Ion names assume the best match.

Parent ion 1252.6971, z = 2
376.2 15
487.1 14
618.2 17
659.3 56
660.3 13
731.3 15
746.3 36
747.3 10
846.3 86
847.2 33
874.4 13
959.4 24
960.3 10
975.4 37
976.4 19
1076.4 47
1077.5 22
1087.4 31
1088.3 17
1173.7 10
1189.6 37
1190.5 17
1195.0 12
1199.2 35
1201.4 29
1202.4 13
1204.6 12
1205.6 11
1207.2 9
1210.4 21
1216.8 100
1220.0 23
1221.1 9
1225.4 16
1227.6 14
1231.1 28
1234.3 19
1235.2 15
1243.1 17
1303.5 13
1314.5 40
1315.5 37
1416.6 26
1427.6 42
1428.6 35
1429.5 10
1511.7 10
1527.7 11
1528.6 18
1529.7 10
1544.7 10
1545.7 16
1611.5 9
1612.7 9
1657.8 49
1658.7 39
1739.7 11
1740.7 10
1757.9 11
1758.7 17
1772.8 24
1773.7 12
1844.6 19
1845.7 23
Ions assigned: b5 (846.3); y4 (659.3); y13 (1657.8); y8 (1076.4); b10 (1427.6); b9 (1314.5); y13 iso1 (1658.7); b9 iso1 (1315.5); y7 (975.4); y9 (1189.6); y5 (746.3); b10 iso1 (1428.6); b5 iso1 (847.2); b7 (1087.4); b8 (1201.4); y11 (1416.6); b6 (959.4); y14 (1772.8); y8 iso1 (1077.5); y7 iso1 (976.4); b11 (1528.6); b7 iso1 (1088.3); y9 iso1 (1190.5); b3 (618.2); precursor-H2O 2+ (1243.1); y1 (376.2); b4 (731.3); b2 (487.1); y6 (874.4); y4 iso1 (660.3); b8 iso1 (1202.4); y14 iso1 (1773.7); b13 (1757.9); b13-H2O (1739.7); y12-NH3 (1527.7); b11 iso1 (1529.7); b6 iso1 (960.3); y5 iso1 (747.3); y12 (1544.7); b11-NH3 (1511.7)
Best candidate: (tmt)-EQMIDLQNLLTTQSPSVK(tmt) via the M+1 peak
P(correct): 75%
Other possibilities: (tmt)-EQMIDLQ(deam)NLLTTQSPSVK(tmt) [10%]
Taxon: Homo sapiens

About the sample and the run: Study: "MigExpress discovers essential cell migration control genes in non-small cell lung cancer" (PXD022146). The sample comes from Homo sapiens. Urea lysis, in-solution tryptic digestion, SepPAK cleanup, TMT10plex labelling, trimodal mixed-mode fractionation into 32 fractions; DDA multi-notch MS3 on Orbitrap Fusion Lumos, 1 h gradient per fraction. Experimental condition: material: cultured cells (cell lysate); medium: RPMI with 10% FBS. The protease here was trypsin. How were the spectra acquired? On Orbitrap Fusion Lumos, using CID. Fragment m/z values are accurate only to about 0.5.